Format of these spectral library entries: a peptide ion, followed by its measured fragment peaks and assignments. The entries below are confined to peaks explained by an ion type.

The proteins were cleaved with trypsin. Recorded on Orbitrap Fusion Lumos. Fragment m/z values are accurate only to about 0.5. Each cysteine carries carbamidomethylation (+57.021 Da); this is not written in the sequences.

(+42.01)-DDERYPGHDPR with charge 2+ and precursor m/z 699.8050
175.11: 8% y_1
254.22: 2% y_2-H2O
272.19: 100% y_2
273.16: 4% b_2
369.24: 1% y_3-H2O
558.28: 2% b_4
691.00: 2% precursor-H2O(2+)
721.38: 2% b_5
1127.58: 29% b_9
1128.52: 5% b_9 M+1
Conf.: 0.85